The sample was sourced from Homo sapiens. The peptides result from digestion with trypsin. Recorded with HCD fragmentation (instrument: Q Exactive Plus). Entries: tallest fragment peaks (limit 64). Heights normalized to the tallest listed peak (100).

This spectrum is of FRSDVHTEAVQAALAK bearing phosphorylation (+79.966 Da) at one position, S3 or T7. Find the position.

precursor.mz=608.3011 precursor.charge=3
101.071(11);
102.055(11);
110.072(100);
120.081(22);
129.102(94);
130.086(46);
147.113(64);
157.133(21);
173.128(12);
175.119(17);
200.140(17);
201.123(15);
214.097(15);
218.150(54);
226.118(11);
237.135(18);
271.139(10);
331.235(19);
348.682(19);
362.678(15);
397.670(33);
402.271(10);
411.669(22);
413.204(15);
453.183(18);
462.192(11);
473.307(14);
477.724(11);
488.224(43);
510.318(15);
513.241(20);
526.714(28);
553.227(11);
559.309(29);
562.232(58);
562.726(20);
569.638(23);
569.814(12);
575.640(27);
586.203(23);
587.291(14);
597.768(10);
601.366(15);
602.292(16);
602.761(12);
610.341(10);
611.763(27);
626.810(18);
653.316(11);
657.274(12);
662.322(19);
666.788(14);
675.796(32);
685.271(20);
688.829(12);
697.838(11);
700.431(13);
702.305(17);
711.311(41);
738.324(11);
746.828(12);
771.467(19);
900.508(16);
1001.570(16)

The assignment to S3 agrees with b6^2 at 411.669, b4 at 586.203 and b5 at 685.271, while the assignment to T7 does not. The modification is assigned to S3: FRS[Phospho]DVHTEAVQAALAK.

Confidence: 99%
Identified fragments:
101.07 Imm-Q
102.06 Imm-E
110.07 Imm-H
120.08 Imm-F
129.10 y1-H2O
130.09 y1-NH3
147.11 y1
200.14 y2-H2O
201.12 y2-NH3
218.15 y2
237.14 VH internal
271.14 QAA internal
331.24 y3
362.68 b6-H3PO4^2
402.27 y4
411.67 b6^2
413.20 b7-H3PO4^2
453.18 b7-H2O^2
462.19 b7^2
473.31 y5
477.72 b8-H3PO4^2
488.22 b4-H3PO4
513.24 b9-H3PO4^2
526.71 b8^2
553.23 b9-H2O^2
562.23 b9^2
569.81 y11^2
575.64 precursor-H3PO4^3
586.20 b4
587.29 b5-H3PO4
601.37 y6
602.29 precursor-H2O^3
602.76 b10-H2O^2
610.34 y12-H2O^2
611.76 b10^2
626.81 b11-H3PO4^2
657.27 a5
662.32 b12-H3PO4^2
666.79 b11-H2O^2
675.80 b11^2
685.27 b5
697.84 b13-H3PO4^2
700.43 y7
702.31 b12-H2O^2
711.31 b12^2
738.32 b13-NH3^2
746.83 b13^2
771.47 y8
900.51 y9
1001.57 y10